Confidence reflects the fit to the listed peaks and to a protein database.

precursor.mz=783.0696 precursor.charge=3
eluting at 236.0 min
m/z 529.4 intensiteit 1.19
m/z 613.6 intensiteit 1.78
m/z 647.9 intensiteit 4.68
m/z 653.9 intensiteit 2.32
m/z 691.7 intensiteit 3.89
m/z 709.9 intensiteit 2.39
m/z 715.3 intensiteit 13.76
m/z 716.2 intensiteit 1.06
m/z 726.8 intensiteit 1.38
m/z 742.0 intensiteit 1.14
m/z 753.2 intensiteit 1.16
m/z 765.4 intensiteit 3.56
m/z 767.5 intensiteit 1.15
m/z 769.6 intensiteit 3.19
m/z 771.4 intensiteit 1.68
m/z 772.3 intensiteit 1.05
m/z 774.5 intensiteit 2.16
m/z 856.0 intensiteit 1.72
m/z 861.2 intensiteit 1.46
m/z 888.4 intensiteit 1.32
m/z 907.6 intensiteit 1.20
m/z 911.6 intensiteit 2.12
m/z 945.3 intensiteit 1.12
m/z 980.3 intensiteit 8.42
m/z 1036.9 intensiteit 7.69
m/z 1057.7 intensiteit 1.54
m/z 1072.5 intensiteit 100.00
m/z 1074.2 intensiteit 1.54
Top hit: [TMT6plex]-LGC[Carbamidomethyl]EVLGVSVDSQFTHLAW [likely]
Neutral mass: 2346.187 Da
Labelled peaks:
mz,ion
774.5,y6
911.6,b15(2+)
980.3,b16(2+)
1036.9,b17(2+)
1072.5,b18(2+)

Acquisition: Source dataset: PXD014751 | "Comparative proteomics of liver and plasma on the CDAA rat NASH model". The sample analysed here came from Rattus norvegicus. Conditions of this sample: strain: Han Wistar (RjHan:WI); time: 12 weeks on diet; diet: CDAA and CSAA animals mixed in one TMT plex. Digestion: trypsin. Fragment spectra were generated by CID and measured on Orbitrap Fusion Lumos. MS2 resolution: low (0.5 m/z tolerance).